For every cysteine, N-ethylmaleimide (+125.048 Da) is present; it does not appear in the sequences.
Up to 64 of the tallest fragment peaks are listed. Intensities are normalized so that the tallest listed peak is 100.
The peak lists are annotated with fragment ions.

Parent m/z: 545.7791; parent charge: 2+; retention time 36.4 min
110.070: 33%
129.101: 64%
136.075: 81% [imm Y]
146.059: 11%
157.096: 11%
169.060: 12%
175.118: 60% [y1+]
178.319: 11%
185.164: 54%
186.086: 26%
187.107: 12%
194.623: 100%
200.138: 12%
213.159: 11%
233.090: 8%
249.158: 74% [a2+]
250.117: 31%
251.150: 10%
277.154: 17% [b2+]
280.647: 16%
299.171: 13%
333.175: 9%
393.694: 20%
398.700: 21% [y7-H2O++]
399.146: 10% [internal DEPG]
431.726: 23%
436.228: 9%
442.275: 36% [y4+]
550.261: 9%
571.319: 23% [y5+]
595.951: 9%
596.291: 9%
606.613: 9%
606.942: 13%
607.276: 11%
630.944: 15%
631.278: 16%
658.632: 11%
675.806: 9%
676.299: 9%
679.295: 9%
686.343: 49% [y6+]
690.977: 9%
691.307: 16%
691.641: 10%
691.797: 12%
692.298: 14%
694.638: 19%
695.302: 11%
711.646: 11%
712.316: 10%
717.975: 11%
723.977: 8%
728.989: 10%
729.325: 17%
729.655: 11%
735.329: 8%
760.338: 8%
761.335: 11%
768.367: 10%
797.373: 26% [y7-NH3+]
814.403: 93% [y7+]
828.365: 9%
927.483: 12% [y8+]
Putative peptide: YLQDEPGLR (0.99)
Mods: none; Mass error: -1.7 ppm; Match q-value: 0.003; From protein: ABC1 family-domain containing protein (FGENESH: predicted gene_12.266, A0A0K3CP43); Organism: Rhodotorula toruloides; Order not shown by the fragments: P6-L8

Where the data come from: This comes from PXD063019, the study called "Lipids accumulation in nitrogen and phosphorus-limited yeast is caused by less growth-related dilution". The study's record names Yarrowia lipolytica and Rhodotorula toruloides. The sample: strain: IFO0880; material: cells; method: label-free data-dependent acquisition, Orbitrap Fusion Lumos. enzyme=trypsin. Fragmentation was done with HCD.